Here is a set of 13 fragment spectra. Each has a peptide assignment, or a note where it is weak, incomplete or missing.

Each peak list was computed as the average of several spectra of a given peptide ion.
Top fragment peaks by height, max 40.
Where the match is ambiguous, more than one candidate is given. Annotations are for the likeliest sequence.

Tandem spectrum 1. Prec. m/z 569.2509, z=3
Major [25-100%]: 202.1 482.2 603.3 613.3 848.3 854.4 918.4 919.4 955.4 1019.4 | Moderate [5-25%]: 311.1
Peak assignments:
* 482.2 = y4
* 613.3 = y5 +M
* 918.4 = y8 +ASM[+15.9949]
* 1019.4 = y9 +T
* 603.3 = y11++ +DA
* 202.1 = b2 +SN
* 919.4 = y8 M+1
Assignment: SNNGGADATASM[+15.9949]MLHGR (medium, 65%); or SNNGGADATASMM[+15.9949]LHGR (very low, 25%)

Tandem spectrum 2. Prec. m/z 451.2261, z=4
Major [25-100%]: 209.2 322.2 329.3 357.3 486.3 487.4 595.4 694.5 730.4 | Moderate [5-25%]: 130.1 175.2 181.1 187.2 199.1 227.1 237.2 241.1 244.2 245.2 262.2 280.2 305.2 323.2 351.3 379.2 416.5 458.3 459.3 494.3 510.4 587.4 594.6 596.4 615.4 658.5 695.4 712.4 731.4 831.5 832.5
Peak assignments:
* 175.2 = y1 +R
* 322.2 = y2 +F
* 494.3 = y4 +GD
* 595.4 = y5 +T
* 694.5 = y6 +V
* 831.5 = y7 +H
* 416.5 = y7++
* 594.6 = y11++
* 244.2 = b2 +RS
* 357.3 = b3 +L
* 615.4 = b5 +EE
* 730.4 = b6 +D
* 305.2 = y2-NH3
* 227.1 = b2-NH3
* 712.4 = b6-H2O
* 329.3 = a3
* 458.3 = a4
* 587.4 = a5
* 486.3 = b4 or b9++
* 596.4 = y5 M+1
* 695.4 = y6 M+1
* 731.4 = b6 M+1
* 832.5 = y7 M+1
Assignment: RSLEEDVAAHVTGDFR (high, 99%)

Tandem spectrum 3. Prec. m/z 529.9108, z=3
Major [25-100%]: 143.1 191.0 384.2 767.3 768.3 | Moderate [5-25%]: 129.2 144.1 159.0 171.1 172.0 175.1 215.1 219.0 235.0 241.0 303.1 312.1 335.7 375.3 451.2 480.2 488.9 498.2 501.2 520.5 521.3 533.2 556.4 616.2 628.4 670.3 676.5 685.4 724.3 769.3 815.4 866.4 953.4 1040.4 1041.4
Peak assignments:
* 175.1 = y1 +R
* 303.1 = y2 +Q
* 533.2 = y4 +TE
* 670.3 = y5 +H
* 335.7 = y5++
* 767.3 = y6 +P
* 384.2 = y6++
* 866.4 = y7 +V
* 953.4 = y8 +S
* 1040.4 = y9 +S
* 520.5 = y9++
* 556.4 = y10++ +A
* 628.4 = y12++ +GS
* 685.4 = y13++ +N
* 501.2 = y14+++ +M
* 219.0 = b2 +SM
* 191.0 = a2
* 768.3 = y6 M+1
* 1041.4 = y9 M+1
Assignment: SMNGSASSVPHTEQR (high, 99%)

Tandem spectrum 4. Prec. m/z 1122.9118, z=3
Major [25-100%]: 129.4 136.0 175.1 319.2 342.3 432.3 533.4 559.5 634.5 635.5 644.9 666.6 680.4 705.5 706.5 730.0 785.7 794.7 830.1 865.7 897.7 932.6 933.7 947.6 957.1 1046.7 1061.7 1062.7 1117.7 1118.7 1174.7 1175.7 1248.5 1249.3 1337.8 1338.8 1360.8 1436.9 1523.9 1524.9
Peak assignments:
* 175.1 = y1 +R
* 319.2 = y3 +GS
* 432.3 = y4 +L
* 533.4 = y5 +T
* 634.5 = y6 +T
* 705.5 = y7 +A
* 1175.7 = y11
* 1338.8 = y12 +Y
* 947.6 = b8
* 1046.7 = b9 +V
* 1117.7 = b10 +A
* 559.5 = b10++
* 1174.7 = b11 +G
* 644.9 = b13++ +GG
* 680.4 = b14++ +A
* 730.0 = b15++ +V
* 794.7 = b16++ +E
* 830.1 = b17++ +A
* 865.7 = b18++ +A
* 136.0 = imm Y
* 635.5 = y6 M+1
* 706.5 = y7 M+1
* 1118.7 = b10 M+1
Assignment: RTLESNM[+15.9949]VVAGGGAVEAALSVYLEN[+0.9840]LATTLGSR (fairly high, 95%)

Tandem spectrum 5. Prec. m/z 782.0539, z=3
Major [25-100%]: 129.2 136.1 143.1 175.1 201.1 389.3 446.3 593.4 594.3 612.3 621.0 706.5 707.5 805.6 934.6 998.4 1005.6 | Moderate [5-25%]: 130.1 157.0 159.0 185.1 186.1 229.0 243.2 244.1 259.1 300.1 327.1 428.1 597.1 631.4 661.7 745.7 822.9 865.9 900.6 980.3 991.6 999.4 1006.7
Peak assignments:
* 175.1 = y1 +R
* 389.3 = y3 +LT
* 446.3 = y4 +G
* 593.4 = y5 +F
* 706.5 = y6 +L
* 805.6 = y7 +V
* 934.6 = y8 +E
* 1005.6 = y9 +A
* 185.1 = b2 +SP
* 612.3 = b5 +S[+79.9663]FI
* 998.4 = b8 +QEE
* 621.0 = b10++ +IE
* 259.1 = y2-NH3
* 157.0 = a2 or y1-H2O
* 594.3 = y5 M+1
* 999.4 = b8 M+1
* 1006.7 = y9 M+1
Assignment: SPS[+79.9663]FIQEEIEVAEVLFGLTR (medium, 70%); or S[+79.9663]PSFIQEEIEVAEVLFGLTR (very low, 25%)

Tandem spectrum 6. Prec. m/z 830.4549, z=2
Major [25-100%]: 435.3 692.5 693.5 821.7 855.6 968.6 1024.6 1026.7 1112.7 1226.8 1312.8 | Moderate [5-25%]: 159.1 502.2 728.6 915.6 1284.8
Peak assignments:
* 435.3 = y5
* 692.5 = y8 +SGL
* 855.6 = b8
* 968.6 = b9 +L
* 1112.7 = b11 +SG
* 1312.8 = b13 +LS
* 728.6 = a7
* 1284.8 = a13
* 821.7 = precursor-H2O++
* 693.5 = y8 M+1
Assignment: SSRPNTIVLSGLSGSGK (fairly high, 90%)

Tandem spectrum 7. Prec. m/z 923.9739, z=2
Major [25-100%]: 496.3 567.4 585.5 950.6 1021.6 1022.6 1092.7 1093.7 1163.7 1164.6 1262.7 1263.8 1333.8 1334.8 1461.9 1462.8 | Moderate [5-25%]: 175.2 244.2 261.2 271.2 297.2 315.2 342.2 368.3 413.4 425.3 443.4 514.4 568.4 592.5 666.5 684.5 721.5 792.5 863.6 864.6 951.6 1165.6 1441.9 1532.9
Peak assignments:
* 175.2 = y1 +R
* 592.5 = y5
* 721.5 = y6 +E
* 792.5 = y7 +A
* 863.6 = y8 +A
* 950.6 = y9 +S
* 1021.6 = y10 +A
* 1092.7 = y11 +A
* 1163.7 = y12 +A
* 1262.7 = y13 +V
* 1333.8 = y14 +A
* 1461.9 = y16 +GA
* 1532.9 = y17 +A
* 244.2 = b3 +TAA
* 315.2 = b4 +A
* 443.4 = b6 +AG
* 514.4 = b7 +A
* 585.5 = b8 +A
* 684.5 = b9 +V
* 297.2 = b4-H2O
* 368.3 = b5-H2O
* 425.3 = b6-H2O
* 496.3 = b7-H2O
* 567.4 = b8-H2O
* 666.5 = b9-H2O
* 568.4 = b8-H2O M+1
* 864.6 = y8 M+1
* 951.6 = y9 M+1
* 1022.6 = y10 M+1
* 1093.7 = y11 M+1
* 1164.6 = y12 M+1
* 1263.8 = y13 M+1
* 1334.8 = y14 M+1
* 1462.8 = y16 M+1
Assignment: TAAAAGAAVAAASAAEQAAFR (high, 99%)

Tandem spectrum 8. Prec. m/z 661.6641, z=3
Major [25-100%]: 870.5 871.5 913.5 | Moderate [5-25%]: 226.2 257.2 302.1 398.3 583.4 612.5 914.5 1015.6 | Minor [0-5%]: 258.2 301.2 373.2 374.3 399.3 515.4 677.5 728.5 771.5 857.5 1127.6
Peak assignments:
* 257.2 = y5++
* 612.5 = y6 +V
* 913.5 = y9 +GED
* 857.5 = y17++
* 398.3 = b3 +RLQ
* 583.4 = b5 +GQ
* 1127.6 = b11
* 226.2 = y2-H2O
* 677.5 = b13-H2O++
* 870.5 = b8 or b17++
* 914.5 = y9 M+1
Assignment: RLQGQDGDVTGEDVPATPK (fairly high, 90%)

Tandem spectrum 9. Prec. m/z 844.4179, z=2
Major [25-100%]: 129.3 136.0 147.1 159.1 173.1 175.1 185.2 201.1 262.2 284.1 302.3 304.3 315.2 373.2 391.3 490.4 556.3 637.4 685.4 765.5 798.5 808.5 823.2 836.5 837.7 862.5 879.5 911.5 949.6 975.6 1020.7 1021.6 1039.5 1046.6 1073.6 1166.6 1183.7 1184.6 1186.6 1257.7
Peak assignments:
* 175.1 = y1 +R
* 304.3 = y2 +E
* 556.3 = y4 +HD
* 685.4 = y5 +E
* 798.5 = y6 +L
* 911.5 = y7 +I
* 1039.5 = y8 +Q
* 1186.6 = y9 +F
* 1257.7 = y10 +A
* 201.1 = b2 +TV
* 302.3 = b3 +T
* 284.1 = b3-H2O
* 173.1 = a2
Assignment: TVTEAFQILEHDER (high, 99%)

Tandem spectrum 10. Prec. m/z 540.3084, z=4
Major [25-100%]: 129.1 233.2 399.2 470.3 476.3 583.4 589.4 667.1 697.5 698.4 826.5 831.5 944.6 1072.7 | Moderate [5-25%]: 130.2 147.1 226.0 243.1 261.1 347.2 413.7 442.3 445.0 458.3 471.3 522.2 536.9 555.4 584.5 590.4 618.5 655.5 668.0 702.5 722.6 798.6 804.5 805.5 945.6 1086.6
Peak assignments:
* 147.1 = y1 +K
* 347.2 = y3 +SI
* 476.3 = y4 +E
* 589.4 = y5 +L
* 702.5 = y6 +I
* 831.5 = y7 +E
* 944.6 = y8 +L
* 1072.7 = y9 +K
* 536.9 = y9++
* 618.5 = y10++ +Y
* 667.1 = y11++ +P
* 445.0 = y11+++
* 399.2 = b3 +RIE
* 470.3 = b4 +A
* 583.4 = b5 +L
* 697.5 = b6 +N
* 826.5 = b7 +E
* 413.7 = b7++
* 1086.6 = b9 +PY
* 458.3 = y4-H2O
* 722.6 = y12-H2O++
* 655.5 = b11-H2O++
* 442.3 = a4
* 555.4 = a5
* 129.1 = a1 or y1-H2O
* 471.3 = b4 M+1
* 584.5 = b5 M+1
* 590.4 = y5 M+1
* 698.4 = b6 M+1
* 945.6 = y8 M+1
Assignment: RIEALNEPYKLEILESIK (high, 99%)

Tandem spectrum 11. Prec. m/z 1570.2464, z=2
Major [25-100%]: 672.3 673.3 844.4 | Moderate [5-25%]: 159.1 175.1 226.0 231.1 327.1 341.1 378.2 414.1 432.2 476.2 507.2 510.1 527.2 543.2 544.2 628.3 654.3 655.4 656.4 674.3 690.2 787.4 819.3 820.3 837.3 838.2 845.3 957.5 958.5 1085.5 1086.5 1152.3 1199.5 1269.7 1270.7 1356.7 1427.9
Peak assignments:
* 175.1 = y1 +R
* 476.2 = y4 +SVD
* 672.3 = y6 +PV
* 787.4 = y7 +D
* 844.4 = y8 +G
* 957.5 = y9 +I
* 1085.5 = y10 +Q
* 1269.7 = y12 +AI
* 1356.7 = y13 +S
* 1427.9 = y14 +A
* 1152.3 = y22++
* 432.2 = b4
* 837.3 = b7 +EFE
* 654.3 = y6-H2O
* 414.1 = b4-H2O
* 543.2 = b5-H2O
* 690.2 = b6-H2O
* 819.3 = b7-H2O
* 159.1 = imm W
* 673.3 = y6 M+1
* 838.2 = b7 M+1
* 845.3 = y8 M+1
* 958.5 = y9 M+1
* 1086.5 = y10 M+1
* 1270.7 = y12 M+1
Assignment: SGWTEFEPQTAETTFASAIQIGDPVSVDR (fairly high, 90%)

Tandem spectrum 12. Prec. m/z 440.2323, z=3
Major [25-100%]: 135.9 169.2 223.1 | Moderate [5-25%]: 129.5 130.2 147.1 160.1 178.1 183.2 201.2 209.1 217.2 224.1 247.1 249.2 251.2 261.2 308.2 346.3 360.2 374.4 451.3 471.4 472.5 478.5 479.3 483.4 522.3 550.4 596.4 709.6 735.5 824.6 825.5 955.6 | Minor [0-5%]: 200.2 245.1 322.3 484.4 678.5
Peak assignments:
* 147.1 = y1 +K
* 346.3 = y3 +AQ
* 483.4 = y4 +H
* 596.4 = y5 +L
* 709.6 = y6 +L
* 824.6 = y7 +D
* 955.6 = y8 +M
* 251.2 = b2 +SY
* 223.1 = a2
* 135.9 = imm Y
* 484.4 = y4 M+1
* 825.5 = y7 M+1
Assignment: SYLMDLLHAQK (high, 99%)

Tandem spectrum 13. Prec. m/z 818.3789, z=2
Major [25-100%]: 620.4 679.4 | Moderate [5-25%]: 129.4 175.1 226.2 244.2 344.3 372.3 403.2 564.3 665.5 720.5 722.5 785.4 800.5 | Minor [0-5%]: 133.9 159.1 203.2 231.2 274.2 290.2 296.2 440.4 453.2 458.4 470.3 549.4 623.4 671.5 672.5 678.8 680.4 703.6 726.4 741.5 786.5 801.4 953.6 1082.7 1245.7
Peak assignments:
* 244.2 = y2 +PK
* 440.4 = y4 +PV
* 665.5 = y6 +PK
* 953.6 = y8 +C[+57.0215]Q
* 1082.7 = y9 +E
* 1245.7 = y10 +Y
* 623.4 = y10++
* 703.6 = y11++ +C[+57.0215]
* 231.2 = b2 +TE
* 226.2 = y2-H2O
* 203.2 = a2
Assignment: TEC[+57.0215]YEC[+57.0215]QPKPVPK (fairly high, 90%)

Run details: Organism: Zea mays. Fragmentation mode: HCD. The fragment scans are low resolution (about ±0.5 m/z).